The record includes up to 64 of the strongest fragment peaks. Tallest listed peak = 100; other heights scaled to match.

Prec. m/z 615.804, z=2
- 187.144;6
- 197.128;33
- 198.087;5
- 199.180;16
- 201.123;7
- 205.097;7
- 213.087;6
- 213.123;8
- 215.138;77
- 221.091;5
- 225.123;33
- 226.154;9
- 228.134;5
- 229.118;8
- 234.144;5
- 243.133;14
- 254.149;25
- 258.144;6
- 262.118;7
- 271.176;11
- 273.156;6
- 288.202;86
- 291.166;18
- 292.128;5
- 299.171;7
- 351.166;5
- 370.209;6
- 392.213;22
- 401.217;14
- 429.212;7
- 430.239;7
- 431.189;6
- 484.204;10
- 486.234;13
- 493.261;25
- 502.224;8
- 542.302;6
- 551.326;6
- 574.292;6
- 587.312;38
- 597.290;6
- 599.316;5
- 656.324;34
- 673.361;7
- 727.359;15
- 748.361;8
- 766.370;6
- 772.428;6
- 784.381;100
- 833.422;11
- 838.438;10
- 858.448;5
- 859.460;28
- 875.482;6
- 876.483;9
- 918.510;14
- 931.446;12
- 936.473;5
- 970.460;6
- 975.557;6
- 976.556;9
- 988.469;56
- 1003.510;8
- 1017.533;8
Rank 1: ELGFGAYTTGSK
Posterior probability: 0.99
Mods: none
Calculated monoisotopic mass: 1229.5928 Da
Bonds covered: 9 of 11
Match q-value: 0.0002
Protein's organism: Chlorobaculum tepidum
Residues whose order the peaks leave open: E1-L2, S11-K12
Matched peaks:
y2 +SK 234.144
y3 +G 291.166
y4 +T 392.213
y5 +T 493.261
y6 +Y 656.324
y7 +A 727.359
y8 +G 784.381
y9 +F 931.446
y10 +G 988.469
b2 +EL 243.133
y3-H2O 273.156
y8-H2O 766.370
y10-H2O 970.460
b2-H2O 225.123
b4-H2O 429.212
b5-H2O 486.234
a2 215.138
internal GF 205.097
internal GFG 262.118
internal GAY 292.128

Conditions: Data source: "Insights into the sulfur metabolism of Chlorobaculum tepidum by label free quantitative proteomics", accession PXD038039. The sample comes from Chlorobaculum tepidum TLS. Sample details: material: whole cell lysate; time: 40 hours post incubation. The digest was prepared with trypsin. Ion dissociation was performed by HCD.